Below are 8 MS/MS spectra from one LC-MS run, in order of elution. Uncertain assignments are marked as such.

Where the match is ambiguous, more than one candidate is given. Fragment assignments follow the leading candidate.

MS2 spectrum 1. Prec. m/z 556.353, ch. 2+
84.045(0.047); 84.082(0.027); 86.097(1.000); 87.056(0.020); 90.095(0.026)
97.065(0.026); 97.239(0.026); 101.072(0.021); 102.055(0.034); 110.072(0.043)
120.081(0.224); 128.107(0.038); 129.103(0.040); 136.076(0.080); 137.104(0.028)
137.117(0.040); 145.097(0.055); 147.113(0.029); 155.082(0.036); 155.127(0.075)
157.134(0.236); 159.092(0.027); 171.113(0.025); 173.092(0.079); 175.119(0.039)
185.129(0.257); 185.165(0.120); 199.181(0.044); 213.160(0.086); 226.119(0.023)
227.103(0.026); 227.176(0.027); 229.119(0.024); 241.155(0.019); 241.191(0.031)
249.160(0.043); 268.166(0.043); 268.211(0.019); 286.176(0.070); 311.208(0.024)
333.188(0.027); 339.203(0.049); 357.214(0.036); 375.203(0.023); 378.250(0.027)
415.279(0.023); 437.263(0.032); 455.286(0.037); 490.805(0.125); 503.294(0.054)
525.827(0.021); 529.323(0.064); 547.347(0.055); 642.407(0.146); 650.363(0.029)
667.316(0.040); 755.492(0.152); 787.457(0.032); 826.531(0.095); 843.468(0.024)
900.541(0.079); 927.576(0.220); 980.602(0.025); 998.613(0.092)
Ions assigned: 86.097 is Imm-L/I, 185.129 is b2, 157.134 is a2, 120.081 is Imm-F, 927.576 is y8, 755.492 is y6, 642.407 is y5, 490.805 is y9-18^2, 826.531 is y7, 998.613 is y9, 173.092 is int AT, 155.127 is y1, 286.176 is b3, 529.323 is y4, 145.097 is int AT-28, 547.347 is precursor-18^2, 339.203 is b4-18, 199.181 is int IL-28, 268.166 is b3-18, 137.117 is y1-18, 455.286 is y8-18^2, 155.082 is int AT-18, 357.214 is b4, 227.176 is int IL, 378.250 is y6^2, 980.602 is y9-18, 415.279 is y3, 375.203 is int LNF, 87.056 is Imm-N, 268.211 is y2
Proposed peptide: IATAILNFIK[Label:13C(6)15N(2)]
Confidence in the match: 99%
Formula: C47[13C]6H90N10[15N]2O13 | Monoisotopic mass: 1110.6892 Da | Precursor neutral mass: 1110.691 Da

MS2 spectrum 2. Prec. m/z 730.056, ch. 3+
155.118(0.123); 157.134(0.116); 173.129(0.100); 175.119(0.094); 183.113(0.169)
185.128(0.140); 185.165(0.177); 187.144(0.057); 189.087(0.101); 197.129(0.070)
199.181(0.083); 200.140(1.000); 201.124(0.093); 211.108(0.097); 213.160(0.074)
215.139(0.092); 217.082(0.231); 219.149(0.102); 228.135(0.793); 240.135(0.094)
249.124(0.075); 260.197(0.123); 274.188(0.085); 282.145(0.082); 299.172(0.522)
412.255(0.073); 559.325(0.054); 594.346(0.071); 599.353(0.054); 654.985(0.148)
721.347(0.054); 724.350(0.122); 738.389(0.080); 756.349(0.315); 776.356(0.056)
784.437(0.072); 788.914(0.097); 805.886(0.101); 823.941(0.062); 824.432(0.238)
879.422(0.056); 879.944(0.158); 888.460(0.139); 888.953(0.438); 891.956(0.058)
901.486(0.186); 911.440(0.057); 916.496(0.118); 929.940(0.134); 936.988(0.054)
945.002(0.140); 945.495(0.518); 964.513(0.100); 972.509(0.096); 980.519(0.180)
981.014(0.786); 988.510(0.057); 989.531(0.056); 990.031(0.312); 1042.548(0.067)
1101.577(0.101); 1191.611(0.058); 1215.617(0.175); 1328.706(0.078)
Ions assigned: 200.140 is a2, 228.135 is b2, 981.014 is y17^2, 299.172 is b3, 945.495 is y16^2, 888.953 is y15^2, 824.432 is y14^2, 185.165 is int VL-28, 1215.617 is y10, 879.944 is y15-18^2, 185.128 is int LA, 260.197 is y2, 157.134 is int LA-28, 1101.577 is y9, 964.513 is y8, 211.108 is b2-17, 788.914 is y13^2, 972.509 is y17-17^2, 282.145 is b3-17, 738.389 is y12^2, 1328.706 is y11, 249.124 is int TF, 213.160 is int VL, 412.255 is b4, 936.988 is y16-17^2
Proposed peptide: NLAIEATFINHNFSQQ[Deamidated]VLK
Confidence in the match: 45%
Also possible: NLAIEATFINHNFSQ[Deamidated]QVLK, 30%; NLAIEATFINHN[Deamidated]FSQQVLK, 20%
Precursor neutral mass: 2187.146 Da

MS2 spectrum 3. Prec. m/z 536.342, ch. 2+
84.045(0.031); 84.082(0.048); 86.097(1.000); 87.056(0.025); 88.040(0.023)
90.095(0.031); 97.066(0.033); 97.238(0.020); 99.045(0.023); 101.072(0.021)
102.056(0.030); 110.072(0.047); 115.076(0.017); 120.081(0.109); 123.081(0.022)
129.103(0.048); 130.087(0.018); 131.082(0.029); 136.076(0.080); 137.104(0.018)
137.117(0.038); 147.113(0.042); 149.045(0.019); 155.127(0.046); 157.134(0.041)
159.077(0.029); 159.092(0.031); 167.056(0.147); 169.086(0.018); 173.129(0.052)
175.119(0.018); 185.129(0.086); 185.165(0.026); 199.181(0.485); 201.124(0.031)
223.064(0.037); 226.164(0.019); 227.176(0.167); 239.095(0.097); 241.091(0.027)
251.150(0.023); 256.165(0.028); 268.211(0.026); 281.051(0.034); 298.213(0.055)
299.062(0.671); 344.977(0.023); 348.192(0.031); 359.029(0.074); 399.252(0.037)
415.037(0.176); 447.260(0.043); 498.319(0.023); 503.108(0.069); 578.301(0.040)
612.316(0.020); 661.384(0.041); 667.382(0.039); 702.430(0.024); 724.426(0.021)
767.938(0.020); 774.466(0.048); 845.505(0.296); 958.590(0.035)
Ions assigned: 86.097 is Imm-L/I, 199.181 is a2, 845.505 is y7, 227.176 is b2, 185.129 is int IA, 136.076 is Imm-Y, 298.213 is b3, 774.466 is y6, 155.127 is y1, 447.260 is int ALYV, 157.134 is int IA-28, 661.384 is y5, 137.117 is y1-18, 399.252 is y3, 958.590 is y8, 348.192 is int ALY, 268.211 is y2, 498.319 is y4
Proposed peptide: IIALYVMIK[Label:13C(6)15N(2)]
Confidence in the match: 99%
Formula: C46[13C]6H90N8[15N]2O11S | Monoisotopic mass: 1070.6653 Da | Precursor neutral mass: 1070.669 Da

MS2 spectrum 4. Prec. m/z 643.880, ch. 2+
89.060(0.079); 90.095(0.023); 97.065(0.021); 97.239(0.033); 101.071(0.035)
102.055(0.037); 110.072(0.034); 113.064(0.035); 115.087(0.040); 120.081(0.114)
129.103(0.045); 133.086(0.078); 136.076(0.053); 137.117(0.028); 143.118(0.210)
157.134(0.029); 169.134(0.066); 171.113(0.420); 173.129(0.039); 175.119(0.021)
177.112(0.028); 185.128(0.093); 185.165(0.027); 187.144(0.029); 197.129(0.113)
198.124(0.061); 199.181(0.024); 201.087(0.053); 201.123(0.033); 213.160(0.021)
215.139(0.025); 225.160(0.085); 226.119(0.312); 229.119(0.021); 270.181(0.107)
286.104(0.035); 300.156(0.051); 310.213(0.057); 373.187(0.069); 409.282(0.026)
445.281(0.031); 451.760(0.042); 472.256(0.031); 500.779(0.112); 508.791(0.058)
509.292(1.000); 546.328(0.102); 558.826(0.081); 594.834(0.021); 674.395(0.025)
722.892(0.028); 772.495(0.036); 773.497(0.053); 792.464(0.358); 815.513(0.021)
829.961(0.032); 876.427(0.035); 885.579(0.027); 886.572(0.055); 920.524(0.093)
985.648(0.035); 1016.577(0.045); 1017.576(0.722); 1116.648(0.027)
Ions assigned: 509.292 is y8^2, 1017.576 is y8, 171.113 is b2, 792.464 is y6, 226.119 is int PQ, 143.118 is a2, 120.081 is Imm-F, 197.129 is int VP, 500.779 is y8-17^2, 270.181 is b3, 546.328 is y4, 185.128 is y1, 920.524 is y7, 558.826 is y9^2, 373.187 is int PQF, 169.134 is int VP-28, 198.124 is int PQ-28, 310.213 is int IVP, 451.760 is y7-18^2, 173.129 is int VT-28, 101.071 is Imm-Q, 201.123 is int VT, 445.281 is y3, 472.256 is int VPQF, 1116.648 is y9, 185.165 is int IV-28, 213.160 is int IV
Proposed peptide: GIVPQFVTFLR[Label:13C(6)15N(4)]
Confidence in the match: 99%
Formula: C56[13C]6H97N11[15N]4O14 | Monoisotopic mass: 1285.7422 Da | Precursor neutral mass: 1285.745 Da

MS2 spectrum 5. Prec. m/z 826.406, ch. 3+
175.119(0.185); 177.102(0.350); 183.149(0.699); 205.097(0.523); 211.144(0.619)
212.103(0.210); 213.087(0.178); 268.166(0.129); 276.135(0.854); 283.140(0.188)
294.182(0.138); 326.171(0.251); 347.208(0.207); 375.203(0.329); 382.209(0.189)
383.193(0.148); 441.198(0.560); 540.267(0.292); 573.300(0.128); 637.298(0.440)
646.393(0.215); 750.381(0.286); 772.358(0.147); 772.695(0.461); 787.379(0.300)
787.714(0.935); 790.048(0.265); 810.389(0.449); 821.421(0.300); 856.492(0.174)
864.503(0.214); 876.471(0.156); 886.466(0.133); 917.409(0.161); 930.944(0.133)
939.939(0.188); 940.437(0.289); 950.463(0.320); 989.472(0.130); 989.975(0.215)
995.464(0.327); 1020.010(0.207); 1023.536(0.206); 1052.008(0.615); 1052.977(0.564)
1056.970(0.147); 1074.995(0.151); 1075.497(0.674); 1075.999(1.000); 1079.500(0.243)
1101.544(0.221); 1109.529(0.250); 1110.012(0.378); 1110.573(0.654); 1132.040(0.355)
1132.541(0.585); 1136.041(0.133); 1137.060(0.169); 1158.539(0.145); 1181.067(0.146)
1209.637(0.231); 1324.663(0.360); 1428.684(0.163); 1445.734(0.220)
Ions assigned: 276.135 is b3, 1052.008 is y18^2, 205.097 is b2, 637.298 is y5, 177.102 is a2, 375.203 is b4, 995.464 is y17^2, 950.463 is y8, 821.421 is y7, 750.381 is y6, 326.171 is int PVE, 1101.544 is y19^2, 1445.734 is y13, 1020.010 is y18-64^2, 347.208 is a4, 175.119 is y1, 1137.060 is y20^2, 1428.684 is b13, 886.466 is y8-64, 930.944 is y16^2, 573.300 is y5-64
Proposed peptide: GFAVIEYDHPVEAVQ[Deamidated]AISM[Oxidation]LDR
Confidence in the match: 99%
Formula: C110H169N27O36S | Monoisotopic mass: 2476.1944 Da | Precursor neutral mass: 2476.196 Da

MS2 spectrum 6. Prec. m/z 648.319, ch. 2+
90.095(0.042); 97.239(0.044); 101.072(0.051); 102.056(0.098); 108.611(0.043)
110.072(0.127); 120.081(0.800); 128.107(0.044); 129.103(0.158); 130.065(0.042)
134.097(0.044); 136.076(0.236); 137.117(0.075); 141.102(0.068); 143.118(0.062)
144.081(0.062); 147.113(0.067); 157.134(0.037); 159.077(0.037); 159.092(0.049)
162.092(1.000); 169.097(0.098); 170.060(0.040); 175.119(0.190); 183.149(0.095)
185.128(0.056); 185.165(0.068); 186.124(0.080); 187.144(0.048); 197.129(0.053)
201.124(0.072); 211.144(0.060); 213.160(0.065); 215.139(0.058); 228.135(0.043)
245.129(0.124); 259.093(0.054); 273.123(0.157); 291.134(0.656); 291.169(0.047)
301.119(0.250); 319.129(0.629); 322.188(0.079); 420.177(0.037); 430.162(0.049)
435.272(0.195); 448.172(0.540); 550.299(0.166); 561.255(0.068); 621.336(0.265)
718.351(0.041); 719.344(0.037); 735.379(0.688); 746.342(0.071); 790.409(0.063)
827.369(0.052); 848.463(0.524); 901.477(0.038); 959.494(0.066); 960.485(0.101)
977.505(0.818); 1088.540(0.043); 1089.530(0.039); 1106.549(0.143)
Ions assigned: 162.092 is a1, 977.505 is y8, 120.081 is Imm-F, 735.379 is y6, 291.134 is a2, 319.129 is b2, 448.172 is b3, 848.463 is y7, 621.336 is y5, 301.119 is b2-18, 435.272 is y3, 175.119 is y1, 550.299 is y4, 1106.549 is y9, 960.485 is y8-17, 102.056 is Imm-E, 322.188 is y2, 746.342 is b6, 561.255 is b4, 959.494 is y8-18, 259.093 is int EE, 430.162 is b3-18, 1088.540 is y9-18, 228.135 is int LN, 718.351 is y6-17, 1089.530 is y9-17, 420.177 is a3
Proposed peptide: [Acetyl]-FEELNADLFR
Confidence in the match: 75%
Precursor neutral mass: 1294.623 Da

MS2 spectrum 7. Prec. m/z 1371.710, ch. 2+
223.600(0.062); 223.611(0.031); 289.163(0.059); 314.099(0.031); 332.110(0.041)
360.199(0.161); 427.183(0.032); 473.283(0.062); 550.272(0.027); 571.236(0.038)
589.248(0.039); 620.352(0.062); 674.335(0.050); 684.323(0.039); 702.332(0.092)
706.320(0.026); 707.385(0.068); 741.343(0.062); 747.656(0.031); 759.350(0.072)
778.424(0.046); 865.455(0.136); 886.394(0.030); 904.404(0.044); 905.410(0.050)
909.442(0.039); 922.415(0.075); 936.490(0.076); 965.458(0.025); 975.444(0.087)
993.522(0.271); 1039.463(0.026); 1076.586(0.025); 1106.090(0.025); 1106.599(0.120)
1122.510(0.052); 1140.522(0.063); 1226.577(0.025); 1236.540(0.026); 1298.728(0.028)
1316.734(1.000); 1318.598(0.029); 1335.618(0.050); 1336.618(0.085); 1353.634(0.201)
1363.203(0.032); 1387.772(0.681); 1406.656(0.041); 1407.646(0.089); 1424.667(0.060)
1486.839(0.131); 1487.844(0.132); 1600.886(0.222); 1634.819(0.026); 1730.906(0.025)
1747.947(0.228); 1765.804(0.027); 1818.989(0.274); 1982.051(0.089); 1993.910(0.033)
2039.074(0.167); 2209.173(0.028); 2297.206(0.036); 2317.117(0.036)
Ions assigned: 1316.734 is y13, 1387.772 is y14, 1818.989 is y18, 993.522 is y10, 1747.947 is y17, 1600.886 is y16, 1353.634 is b13, 2039.074 is y20, 360.199 is y3, 865.455 is y8, 1487.844 is y15 13C, 1486.839 is y15, 1106.599 is y11, 702.332 is b7, 1407.646 is b14-17, 1982.051 is y19, 975.444 is b10-18, 1336.618 is b13-17, 936.490 is y9, 922.415 is b9, 759.350 is b8, 707.385 is y6, 1140.522 is b11, 741.343 is b8-18, 473.283 is y4, 620.352 is y5, 1424.667 is b14, 289.163 is y2, 1122.510 is b11-18, 1335.618 is b13-18, 905.410 is b9-18 13C, 674.335 is a7, 778.424 is y7, 904.404 is b9-18, 332.110 is b3, 1406.656 is b14-18, 589.248 is b6, 684.323 is b7-18, 571.236 is b6-18, 427.183 is b4-18, 314.099 is b3-18, 1298.728 is y13-18, 2209.173 is y22, 1634.819 is b16, 1076.586 is y21^2
Proposed peptide: DDTLSGLGYAFNVAPLLGASASFIANR as its M+2 isotope
Confidence in the match: 99%
Formula: C123H190N32O39 | Monoisotopic mass: 2739.3868 Da | Precursor neutral mass: 2741.405 Da (M+2 peak)

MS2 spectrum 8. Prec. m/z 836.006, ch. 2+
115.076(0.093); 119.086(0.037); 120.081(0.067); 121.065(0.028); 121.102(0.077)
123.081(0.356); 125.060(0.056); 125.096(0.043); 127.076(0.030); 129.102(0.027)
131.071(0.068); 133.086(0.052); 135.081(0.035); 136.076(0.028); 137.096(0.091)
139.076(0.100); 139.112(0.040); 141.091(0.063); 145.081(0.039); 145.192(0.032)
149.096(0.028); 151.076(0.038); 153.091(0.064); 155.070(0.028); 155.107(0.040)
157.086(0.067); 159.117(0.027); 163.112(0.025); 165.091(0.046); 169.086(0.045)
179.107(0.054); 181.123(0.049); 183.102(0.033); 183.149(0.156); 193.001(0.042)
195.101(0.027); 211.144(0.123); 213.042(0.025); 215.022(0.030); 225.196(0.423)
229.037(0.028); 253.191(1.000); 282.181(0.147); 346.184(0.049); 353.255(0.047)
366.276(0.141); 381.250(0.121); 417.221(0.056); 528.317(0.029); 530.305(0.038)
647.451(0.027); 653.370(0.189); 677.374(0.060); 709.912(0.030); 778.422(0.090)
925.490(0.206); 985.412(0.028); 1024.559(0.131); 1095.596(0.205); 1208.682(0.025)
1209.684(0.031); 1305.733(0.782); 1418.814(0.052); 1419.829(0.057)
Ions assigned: 253.191 is b2, 1305.733 is y12, 225.196 is a2, 925.490 is y8, 1095.596 is y10, 653.370 is y12^2, 183.149 is int IP-28, 282.181 is int PIA, 366.276 is b3, 1024.559 is y9, 211.144 is int IP, 381.250 is int PIAV, 778.422 is y7, 120.081 is Imm-F, 677.374 is y6, 1419.829 is y13 13C, 417.221 is y4, 1418.814 is y13, 346.184 is y3, 530.305 is y5, 1209.684 is y11 13C, 709.912 is y13^2, 528.317 is int PIAVF, 647.451 is b6, 1208.682 is y11
Proposed peptide: [Delta:H(2)C(2)]-LLIPIAVFTFLAGNR
Confidence in the match: 85%
Monoisotopic mass: 1669.9919 Da | Precursor neutral mass: 1669.997 Da

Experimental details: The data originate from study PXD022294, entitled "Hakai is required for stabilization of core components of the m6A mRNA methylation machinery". Biological source: Drosophila melanogaster. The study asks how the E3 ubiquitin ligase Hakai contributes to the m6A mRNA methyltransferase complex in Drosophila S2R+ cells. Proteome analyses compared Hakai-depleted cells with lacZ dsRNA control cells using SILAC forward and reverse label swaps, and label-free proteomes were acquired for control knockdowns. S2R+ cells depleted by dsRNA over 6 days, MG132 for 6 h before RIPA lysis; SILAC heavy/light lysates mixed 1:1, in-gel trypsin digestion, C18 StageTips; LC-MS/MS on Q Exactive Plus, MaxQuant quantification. Digestion protease: trypsin. Note that the data were acquired on Q Exactive Plus with HCD fragmentation.